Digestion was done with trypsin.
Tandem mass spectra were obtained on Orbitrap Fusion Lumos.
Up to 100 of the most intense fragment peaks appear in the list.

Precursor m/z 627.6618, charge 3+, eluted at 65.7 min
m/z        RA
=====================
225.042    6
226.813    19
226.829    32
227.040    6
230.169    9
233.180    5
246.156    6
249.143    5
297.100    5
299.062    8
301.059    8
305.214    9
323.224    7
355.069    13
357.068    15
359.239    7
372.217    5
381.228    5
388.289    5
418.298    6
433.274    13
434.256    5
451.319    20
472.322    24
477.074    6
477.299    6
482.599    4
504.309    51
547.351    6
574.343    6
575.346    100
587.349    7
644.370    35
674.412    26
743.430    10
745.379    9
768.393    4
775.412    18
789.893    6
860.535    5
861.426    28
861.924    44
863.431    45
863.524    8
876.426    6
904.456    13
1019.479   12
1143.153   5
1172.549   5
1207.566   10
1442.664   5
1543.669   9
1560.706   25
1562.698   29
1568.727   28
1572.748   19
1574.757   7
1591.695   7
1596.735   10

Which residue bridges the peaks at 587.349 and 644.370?
A difference of 57.021 is observed; it matches glycine (G), residue mass 57.021.

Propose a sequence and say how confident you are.
(tmtpro)-GAAAVSTDEMGDIIAR
How sure: 99%

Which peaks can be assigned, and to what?
y2 at 246.156 | y3 at 359.239 | y4 at 472.322 | y5 at 587.349 | y6 at 644.370 | y7 at 775.412 | y8 at 904.456 | y9 at 1019.479 | y11 at 1207.566 | b2 at 433.274 | b3 at 504.309 | b4 at 575.346 | b5 at 674.412 | b6-H2O at 743.430 | a4 at 547.351 | whole tag at 305.214

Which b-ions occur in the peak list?
b2, b3, b4 and b5.

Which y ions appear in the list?
y2, y3, y4, y5, y6, y7, y8, y9 and y11.

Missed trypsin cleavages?
None were missed.